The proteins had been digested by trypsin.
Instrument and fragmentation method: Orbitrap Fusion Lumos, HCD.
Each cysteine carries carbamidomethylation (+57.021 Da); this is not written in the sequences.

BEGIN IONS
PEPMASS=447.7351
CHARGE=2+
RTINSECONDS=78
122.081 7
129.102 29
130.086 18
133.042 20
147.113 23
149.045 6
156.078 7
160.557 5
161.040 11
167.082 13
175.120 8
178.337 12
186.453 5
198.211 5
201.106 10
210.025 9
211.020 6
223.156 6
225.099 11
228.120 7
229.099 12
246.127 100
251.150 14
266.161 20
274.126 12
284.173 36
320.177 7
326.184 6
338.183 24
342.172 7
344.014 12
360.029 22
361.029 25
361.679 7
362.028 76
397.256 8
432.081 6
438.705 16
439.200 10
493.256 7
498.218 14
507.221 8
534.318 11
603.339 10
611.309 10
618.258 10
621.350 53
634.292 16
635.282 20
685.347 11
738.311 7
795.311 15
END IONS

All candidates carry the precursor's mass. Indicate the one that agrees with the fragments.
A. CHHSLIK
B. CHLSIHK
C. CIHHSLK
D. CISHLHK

D, that is, CISHLHK.

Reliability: confident
Labelled peaks: y(1)-H2O (129.10), y(1)-NH3 (130.09), a(1) (133.04), y(1) (147.11), a(2) (246.13), y(2)-H2O (266.16), b(2) (274.13), y(2) (284.17), internal ISH (338.18), y(3) (397.26), b(4) (498.22), y(4) (534.32), y(5)-H2O (603.34), b(5) (611.31), y(5) (621.35)